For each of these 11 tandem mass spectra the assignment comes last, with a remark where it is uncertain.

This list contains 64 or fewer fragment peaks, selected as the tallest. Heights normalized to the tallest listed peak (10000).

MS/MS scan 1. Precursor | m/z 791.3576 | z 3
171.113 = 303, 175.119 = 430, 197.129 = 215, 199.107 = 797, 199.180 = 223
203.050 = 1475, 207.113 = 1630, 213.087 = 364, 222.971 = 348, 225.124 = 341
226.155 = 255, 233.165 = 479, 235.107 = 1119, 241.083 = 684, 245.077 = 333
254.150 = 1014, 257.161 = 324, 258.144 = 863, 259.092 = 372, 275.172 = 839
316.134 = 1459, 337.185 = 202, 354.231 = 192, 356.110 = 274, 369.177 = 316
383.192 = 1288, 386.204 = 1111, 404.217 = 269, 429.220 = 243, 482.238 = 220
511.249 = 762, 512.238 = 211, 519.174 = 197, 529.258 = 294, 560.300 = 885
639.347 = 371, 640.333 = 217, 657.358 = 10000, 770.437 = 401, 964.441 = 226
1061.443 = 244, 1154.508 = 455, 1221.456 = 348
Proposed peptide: AYPTSFNGDEEEDFIPGVEQK
Probability: 0.90
Modifications: none; Elemental formula: C105H150N24O39; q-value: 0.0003
Marked peaks: 171.113 (PT-CO internal) | 199.107 (PT internal) | 207.113 (a2) | 235.107 (b2) | 241.083 (EE-H2O internal) | 245.077 (DE internal) | 254.150 (PGV internal) | 257.161 (y2-H2O) | 258.144 (y2-NH3) | 259.092 (EE internal) | 275.172 (y2) | 383.192 (PGVE internal) | 386.204 (y3-H2O) | 404.217 (y3) | 511.249 (PGVEQ internal) | 560.300 (y5) | 639.347 (y6-H2O) | 640.333 (y6-NH3) | 657.358 (y6) | 770.437 (y7)

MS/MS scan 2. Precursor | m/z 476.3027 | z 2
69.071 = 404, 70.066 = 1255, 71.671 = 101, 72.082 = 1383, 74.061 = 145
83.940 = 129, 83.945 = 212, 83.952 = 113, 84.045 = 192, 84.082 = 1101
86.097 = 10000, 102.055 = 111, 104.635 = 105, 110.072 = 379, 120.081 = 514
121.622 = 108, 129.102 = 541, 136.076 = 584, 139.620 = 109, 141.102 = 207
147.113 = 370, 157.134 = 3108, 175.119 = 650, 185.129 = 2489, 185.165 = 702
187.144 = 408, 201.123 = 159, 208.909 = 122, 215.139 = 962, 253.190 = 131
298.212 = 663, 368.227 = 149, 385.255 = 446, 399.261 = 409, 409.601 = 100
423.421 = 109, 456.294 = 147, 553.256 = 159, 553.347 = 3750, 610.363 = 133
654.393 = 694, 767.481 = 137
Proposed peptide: ALLTPAPLR
Probability: 0.99
Modifications: none; Elemental formula: C44H78N12O11; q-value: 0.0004
Marked peaks: 70.066 (immonium P) | 74.061 (immonium T) | 86.097 (immonium L/I) | 157.134 (a2) | 175.119 (y1) | 185.129 (b2) | 187.144 (LT-CO internal) | 215.139 (LT internal) | 298.212 (b3) | 368.227 (y3-NH3) | 385.255 (y3) | 399.261 (b4) | 456.294 (y4) | 553.347 (y5) | 654.393 (y6) | 767.481 (y7)

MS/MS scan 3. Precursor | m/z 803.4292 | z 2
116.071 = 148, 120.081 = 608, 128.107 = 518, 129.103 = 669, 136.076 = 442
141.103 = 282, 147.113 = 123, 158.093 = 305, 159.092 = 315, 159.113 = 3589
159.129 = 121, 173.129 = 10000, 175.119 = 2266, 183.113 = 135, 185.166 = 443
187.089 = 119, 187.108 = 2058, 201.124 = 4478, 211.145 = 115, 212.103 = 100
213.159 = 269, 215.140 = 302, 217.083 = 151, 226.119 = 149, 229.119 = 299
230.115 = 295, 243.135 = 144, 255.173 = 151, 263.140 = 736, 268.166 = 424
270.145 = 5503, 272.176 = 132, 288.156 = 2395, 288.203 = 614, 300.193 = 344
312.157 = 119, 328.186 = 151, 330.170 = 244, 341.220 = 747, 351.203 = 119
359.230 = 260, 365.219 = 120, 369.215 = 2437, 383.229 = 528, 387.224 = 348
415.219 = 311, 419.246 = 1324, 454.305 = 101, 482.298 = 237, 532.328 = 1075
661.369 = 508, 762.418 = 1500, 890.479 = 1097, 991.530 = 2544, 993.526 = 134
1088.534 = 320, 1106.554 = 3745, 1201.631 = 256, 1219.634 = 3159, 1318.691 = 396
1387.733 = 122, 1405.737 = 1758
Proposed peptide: TVSVLDTQTEIMIR
Probability: 0.99
Modifications: none; Elemental formula: C68H120N18O24S; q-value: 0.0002
Marked peaks: 158.093 (y1-NH3) | 159.113 (VS-CO internal) | 173.129 (a2) | 175.119 (y1) | 183.113 (b2-H2O) | 185.166 (VL-CO internal) | 187.108 (VS internal) | 201.124 (b2) | 212.103 (TQ-H2O internal) | 213.159 (VL internal) | 215.140 (EI-CO internal) | 217.083 (DT internal) | 229.119 (LD internal) | 230.115 (TQ internal) | 243.135 (EI internal) | 270.145 (b3-H2O) | 288.156 (b3) | 288.203 (y2) | 300.193 (SVL internal) | 328.186 (VLD internal) | 359.230 (a4) | 369.215 (b4-H2O) | 387.224 (b4) | 415.219 (SVLD internal) | 419.246 (y3) | 482.298 (b5-H2O) | 532.328 (y4) | 661.369 (y5) | 762.418 (y6) | 890.479 (y7) | 991.530 (y8) | 1088.534 (y9-H2O) | 1106.554 (y9) | 1201.631 (y10-H2O) | 1219.634 (y10) | 1387.733 (y12-H2O) | 1405.737 (y12)

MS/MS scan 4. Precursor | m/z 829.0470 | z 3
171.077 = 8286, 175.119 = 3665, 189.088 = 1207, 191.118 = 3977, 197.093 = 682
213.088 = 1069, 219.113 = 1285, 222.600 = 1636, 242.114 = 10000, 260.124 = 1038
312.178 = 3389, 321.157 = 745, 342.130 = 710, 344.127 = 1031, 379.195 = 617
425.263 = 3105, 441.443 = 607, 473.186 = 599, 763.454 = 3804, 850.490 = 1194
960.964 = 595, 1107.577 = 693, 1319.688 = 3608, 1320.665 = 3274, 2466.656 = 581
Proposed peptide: STAFEGPMDETPDEQSPQILHR
Probability: 0.90
Modifications: none; Elemental formula: C105H161N29O39S; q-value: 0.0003
Marked peaks: 171.077 (b2-H2O) | 175.119 (y1) | 189.088 (b2) | 191.118 (AF-CO internal) | 213.088 (PD internal) | 219.113 (AF internal) | 242.114 (b3-H2O) | 260.124 (b3) | 312.178 (y2) | 342.130 (PDE internal) | 344.127 (PMD internal) | 425.263 (y3) | 763.454 (y6) | 850.490 (y7)

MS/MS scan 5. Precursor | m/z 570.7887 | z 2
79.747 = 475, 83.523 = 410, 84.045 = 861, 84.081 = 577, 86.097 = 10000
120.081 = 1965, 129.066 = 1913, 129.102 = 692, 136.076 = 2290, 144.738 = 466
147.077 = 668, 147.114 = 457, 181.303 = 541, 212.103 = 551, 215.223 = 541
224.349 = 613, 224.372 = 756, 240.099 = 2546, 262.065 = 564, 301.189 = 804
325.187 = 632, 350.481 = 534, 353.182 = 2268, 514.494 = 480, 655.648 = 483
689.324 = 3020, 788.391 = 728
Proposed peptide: [-17.0265]-QQLVDLC[+57.0215]GPK
Probability: 0.99
Modifications: cyclisation to pyroglutamate on the N-terminus and carbamidomethylation on C7; Elemental formula: C49H81N13O16S; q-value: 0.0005
Marked peaks: 84.045 (a1) | 84.081 (immonium K-NH3) | 86.097 (immonium L/I) | 129.102 (y1-H2O) | 147.114 (y1) | 212.103 (a2) | 240.099 (b2) | 301.189 (y3) | 325.187 (a3) | 353.182 (b3) | 689.324 (y6) | 788.391 (y7)

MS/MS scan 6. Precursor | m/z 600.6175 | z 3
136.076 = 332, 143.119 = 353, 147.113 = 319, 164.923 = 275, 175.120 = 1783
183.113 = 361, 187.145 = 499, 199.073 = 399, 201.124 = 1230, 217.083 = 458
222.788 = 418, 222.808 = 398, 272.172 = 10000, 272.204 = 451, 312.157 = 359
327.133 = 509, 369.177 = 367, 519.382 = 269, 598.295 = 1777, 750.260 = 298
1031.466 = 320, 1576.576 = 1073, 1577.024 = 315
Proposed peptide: ESLGLGGGTDLSDPNDPR
Probability: 0.60
Marked peaks: 175.120 (y1) | 183.113 (SL-H2O internal) | 199.073 (b2-H2O) | 201.124 (SL internal) | 217.083 (b2) | 272.172 (y2) | 312.157 (b3-H2O) | 369.177 (b4-H2O) | 598.295 (y5)

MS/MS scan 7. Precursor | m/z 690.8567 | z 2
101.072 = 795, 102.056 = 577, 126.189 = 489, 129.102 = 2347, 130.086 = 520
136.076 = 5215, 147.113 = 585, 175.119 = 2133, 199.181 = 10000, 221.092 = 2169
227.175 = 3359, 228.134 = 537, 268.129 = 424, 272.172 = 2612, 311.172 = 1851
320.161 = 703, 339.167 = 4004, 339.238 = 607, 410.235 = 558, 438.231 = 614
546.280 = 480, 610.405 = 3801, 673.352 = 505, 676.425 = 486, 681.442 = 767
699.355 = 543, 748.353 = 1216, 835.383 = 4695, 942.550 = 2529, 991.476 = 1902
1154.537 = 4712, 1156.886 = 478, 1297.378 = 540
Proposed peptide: LIYGVSAMQGWR
Probability: 0.99
Modifications: none; Elemental formula: C63H97N17O16S; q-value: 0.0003
Marked peaks: 101.072 (immonium Q) | 136.076 (immonium Y) | 175.119 (y1) | 199.181 (a2) | 221.092 (YG internal) | 227.175 (b2) | 320.161 (YGV internal) | 546.280 (y4) | 748.353 (y6) | 835.383 (y7) | 991.476 (y9) | 1154.537 (y10)

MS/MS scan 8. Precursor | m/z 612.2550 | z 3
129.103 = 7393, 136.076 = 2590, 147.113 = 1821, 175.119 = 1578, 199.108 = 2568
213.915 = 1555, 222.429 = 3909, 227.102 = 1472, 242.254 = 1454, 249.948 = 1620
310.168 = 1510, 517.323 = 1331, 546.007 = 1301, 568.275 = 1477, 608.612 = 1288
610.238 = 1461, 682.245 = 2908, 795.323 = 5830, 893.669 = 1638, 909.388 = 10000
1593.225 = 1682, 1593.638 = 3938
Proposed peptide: AGGHDEDLMPEDNSGYK
Probability: 0.90
Modifications: none; Elemental formula: C75H111N21O31S; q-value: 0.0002
Marked peaks: 129.103 (y1-H2O) | 136.076 (immonium Y) | 147.113 (y1) | 199.108 (PE-CO internal) | 227.102 (PE internal) | 568.275 (y5) | 682.245 (b7) | 795.323 (b8) | 909.388 (y8)

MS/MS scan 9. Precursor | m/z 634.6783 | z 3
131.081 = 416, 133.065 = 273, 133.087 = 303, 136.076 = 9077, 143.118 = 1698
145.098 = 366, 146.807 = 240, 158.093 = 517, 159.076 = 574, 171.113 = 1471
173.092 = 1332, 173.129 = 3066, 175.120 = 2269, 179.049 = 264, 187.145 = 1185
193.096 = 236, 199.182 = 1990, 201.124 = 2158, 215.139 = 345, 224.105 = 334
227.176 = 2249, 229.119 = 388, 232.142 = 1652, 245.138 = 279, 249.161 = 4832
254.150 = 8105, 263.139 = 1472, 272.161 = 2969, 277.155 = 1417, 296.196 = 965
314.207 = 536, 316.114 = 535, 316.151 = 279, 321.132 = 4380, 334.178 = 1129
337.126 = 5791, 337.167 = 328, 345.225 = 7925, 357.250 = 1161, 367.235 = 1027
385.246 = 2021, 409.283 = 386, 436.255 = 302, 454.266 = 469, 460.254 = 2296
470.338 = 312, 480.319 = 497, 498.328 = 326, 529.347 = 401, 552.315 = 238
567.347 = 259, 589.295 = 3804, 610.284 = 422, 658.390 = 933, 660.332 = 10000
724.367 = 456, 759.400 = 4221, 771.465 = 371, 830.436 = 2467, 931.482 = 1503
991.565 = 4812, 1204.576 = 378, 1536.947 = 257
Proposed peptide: ASILLSLDGTTAVAEDIGR
Probability: 0.99
Modifications: none; Elemental formula: C81H140N22O30; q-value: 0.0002
Marked peaks: 131.081 (a2) | 143.118 (AV-CO internal) | 145.098 (TA-CO internal) | 158.093 (y1-NH3) | 159.076 (b2) | 171.113 (AV internal) | 173.092 (TA internal) | 173.129 (SI-CO internal) | 175.120 (y1) | 199.182 (IL-CO internal) | 201.124 (SI internal) | 227.176 (IL internal) | 229.119 (LD internal) | 232.142 (y2) | 254.150 (b3-H2O) | 272.161 (b3) | 296.196 (SIL-H2O internal) | 314.207 (SIL internal) | 316.114 (AED internal) | 316.151 (SLD internal) | 345.225 (y3) | 357.250 (a4) | 367.235 (b4-H2O) | 385.246 (b4) | 460.254 (y4) | 480.319 (b5-H2O) | 498.328 (b5) | 567.347 (b6-H2O) | 589.295 (y5) | 660.332 (y6) | 759.400 (y7) | 830.436 (y8) | 931.482 (y9) | 1204.576 (y12)

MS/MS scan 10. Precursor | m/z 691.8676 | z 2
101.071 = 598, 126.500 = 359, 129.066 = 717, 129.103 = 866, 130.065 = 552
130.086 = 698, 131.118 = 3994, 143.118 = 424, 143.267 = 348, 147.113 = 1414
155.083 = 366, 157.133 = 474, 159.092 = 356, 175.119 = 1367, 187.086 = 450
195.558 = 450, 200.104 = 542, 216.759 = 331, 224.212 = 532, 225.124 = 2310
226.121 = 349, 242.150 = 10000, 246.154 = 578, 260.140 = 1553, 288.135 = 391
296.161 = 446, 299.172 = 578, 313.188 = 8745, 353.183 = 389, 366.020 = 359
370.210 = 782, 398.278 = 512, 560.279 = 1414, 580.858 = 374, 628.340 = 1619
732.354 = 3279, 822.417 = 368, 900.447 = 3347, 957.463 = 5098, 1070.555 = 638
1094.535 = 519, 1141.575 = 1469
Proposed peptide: LQALGPAPESNSAK
Probability: 0.90
Modifications: none; Elemental formula: C59H99N17O21; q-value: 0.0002
Marked peaks: 101.071 (immonium Q) | 129.103 (y1-H2O) | 130.086 (y1-NH3) | 147.113 (y1) | 155.083 (GP internal) | 200.104 (QA internal) | 225.124 (b2-NH3) | 226.121 (GPA internal) | 242.150 (b2) | 296.161 (b3-NH3) | 313.188 (b3) | 370.210 (QALG internal) | 732.354 (y7) | 900.447 (y9) | 957.463 (y10) | 1070.555 (y11) | 1141.575 (y12)

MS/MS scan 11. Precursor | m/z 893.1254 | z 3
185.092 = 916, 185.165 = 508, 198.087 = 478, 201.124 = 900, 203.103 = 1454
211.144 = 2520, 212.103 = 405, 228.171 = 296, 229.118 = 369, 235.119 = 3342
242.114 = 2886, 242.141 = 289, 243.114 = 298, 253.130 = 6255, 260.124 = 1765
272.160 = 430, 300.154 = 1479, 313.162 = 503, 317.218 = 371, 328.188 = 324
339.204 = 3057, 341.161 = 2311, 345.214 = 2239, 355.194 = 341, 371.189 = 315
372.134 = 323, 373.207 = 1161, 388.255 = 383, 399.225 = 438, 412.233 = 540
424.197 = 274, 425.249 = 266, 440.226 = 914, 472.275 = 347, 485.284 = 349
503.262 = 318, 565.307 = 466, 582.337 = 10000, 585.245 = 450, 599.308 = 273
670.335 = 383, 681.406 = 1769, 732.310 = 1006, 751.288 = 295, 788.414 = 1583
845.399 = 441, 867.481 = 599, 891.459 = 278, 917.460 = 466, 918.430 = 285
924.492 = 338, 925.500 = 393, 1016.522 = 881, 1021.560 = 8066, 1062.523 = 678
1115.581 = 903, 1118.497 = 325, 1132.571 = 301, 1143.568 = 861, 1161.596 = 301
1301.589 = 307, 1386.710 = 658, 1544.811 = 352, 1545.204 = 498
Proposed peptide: FPNC[+57.0215]NVIGTDISPIQPGWVPPNVR
Probability: 0.90
Modifications: carbamidomethylation on C4; Elemental formula: C121H185N33O34S; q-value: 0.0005
Marked peaks: 272.160 (IGT internal) | 339.204 (PIQ internal) | 341.161 (b3-H2O) | 372.134 (PNC[+57.0215] internal) | 440.226 (PGWV internal) | 485.284 (y4) | 565.307 (y5-NH3) | 582.337 (y5) | 585.245 (PNC[+57.0215]NV internal) | 681.406 (y6) | 732.310 (b6) | 845.399 (b7) | 867.481 (y7) | 1021.560 (y9) | 1118.497 (b10) | 1301.589 (b12-NH3)

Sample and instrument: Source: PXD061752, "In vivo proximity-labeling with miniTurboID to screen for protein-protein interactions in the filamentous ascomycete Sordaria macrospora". Sampled organism(s): Sordaria macrospora. Cleaved with trypsin. Mass spectrometer: Q Exactive HF. Peaks come from MaxQuant's processed lists, in which most multiply charged fragments are given as 1+.